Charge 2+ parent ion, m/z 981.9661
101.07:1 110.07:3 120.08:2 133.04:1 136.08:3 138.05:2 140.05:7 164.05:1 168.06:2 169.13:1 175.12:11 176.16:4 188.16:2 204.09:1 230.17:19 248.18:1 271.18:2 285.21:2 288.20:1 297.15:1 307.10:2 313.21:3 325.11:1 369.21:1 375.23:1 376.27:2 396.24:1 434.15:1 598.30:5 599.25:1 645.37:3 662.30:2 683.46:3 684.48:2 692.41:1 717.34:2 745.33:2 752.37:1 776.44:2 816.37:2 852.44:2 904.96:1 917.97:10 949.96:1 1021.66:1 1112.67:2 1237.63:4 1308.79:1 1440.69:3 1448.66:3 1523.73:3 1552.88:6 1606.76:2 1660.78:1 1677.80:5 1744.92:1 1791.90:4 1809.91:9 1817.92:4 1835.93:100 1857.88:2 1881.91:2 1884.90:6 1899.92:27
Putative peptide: (tmt)-M(ox)M(ox)SDNATVC(cam)GFSILR (90%)
Modifications: a TMT 6/10/11-plex tag on the N-terminus, oxidation on M1, oxidation on M2 and carbamidomethylation on C9; Formula: C78[13C]4H136N21[15N]O27S3; Calculated monoisotopic mass: 1961.9212 Da; Backbone bonds with an ion: 5 of 14; Source protein: Enoyl reductase (ER) domain-containing protein (NEMVEDRAFT_v1g86996, A7RMP3); Protein's organism: Nematostella vectensis; Neutral mass: 1961.918 Da; Order not shown by the fragments: M1-D4, N5-V8, G10-I13
Annotated peaks: y1 at 175.12, y2 at 288.20, y6 at 692.41, y7 at 852.44, y11 at 1237.63, y2-NH3 at 271.18, b4-CH4SO at 662.30, precursor-CH4SO 2+ at 949.96, immonium F at 120.08, immonium C(cam) at 133.04, whole tag at 230.17

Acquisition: The sample material stems from Nematostella vectensis. Recorded for this sample: material: decellularized mesoglea (extracellular matrix). The proteins had been digested by trypsin. Mass spectrometer used: Q Exactive.